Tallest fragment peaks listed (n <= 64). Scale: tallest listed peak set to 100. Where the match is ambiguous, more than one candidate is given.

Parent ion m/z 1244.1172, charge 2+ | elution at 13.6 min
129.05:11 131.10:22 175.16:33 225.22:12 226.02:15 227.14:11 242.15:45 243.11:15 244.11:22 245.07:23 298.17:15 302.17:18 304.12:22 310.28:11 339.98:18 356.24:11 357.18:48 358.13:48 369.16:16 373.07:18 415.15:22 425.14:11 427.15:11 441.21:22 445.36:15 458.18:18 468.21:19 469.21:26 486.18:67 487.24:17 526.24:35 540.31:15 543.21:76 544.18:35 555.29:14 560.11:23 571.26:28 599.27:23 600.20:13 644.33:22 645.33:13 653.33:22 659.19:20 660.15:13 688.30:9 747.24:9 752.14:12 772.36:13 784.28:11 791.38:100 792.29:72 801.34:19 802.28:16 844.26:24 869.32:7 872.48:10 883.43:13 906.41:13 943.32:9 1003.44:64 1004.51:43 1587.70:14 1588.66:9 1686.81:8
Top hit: LQDELSDVIDIKDPDFTPAAER - confident, 99%
Chemical formula: C108H171N27O40
Calculated monoisotopic mass: 2486.2177 Da
Explained intensity: 60%
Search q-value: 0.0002
Order not shown by the fragments: L1-Q2, S6-D7, I9-D13, P18-A20
Fragment assignments:
175.16 y1+
304.12 y2+
543.21 y5+
644.33 y6+
791.38 y7+
906.41 y8+
1003.44 y9+
1587.70 y14+
1686.81 y15+
242.15 b2+
357.18 b3+
486.18 b4+
599.27 b5+
801.34 b7+
358.13 y3-NH3+
526.24 y5-NH3+
225.22 b2-NH3+
339.98 b3-NH3+
468.21 b4-H2O+
469.21 b4-NH3+
784.28 b7-NH3+
883.43 b8-NH3+
458.18 a4+
571.26 a5+
872.48 a8+
487.24 b4+ 13C
544.18 y5+ 13C
1004.51 y9+ 13C
1588.66 y14+ 13C

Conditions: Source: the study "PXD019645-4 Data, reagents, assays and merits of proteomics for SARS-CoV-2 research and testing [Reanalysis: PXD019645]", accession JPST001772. Enzymatic digestion was performed using trypsin. Which instrument? Orbitrap Fusion Lumos. The fragment scans are low resolution (about ±0.5 m/z).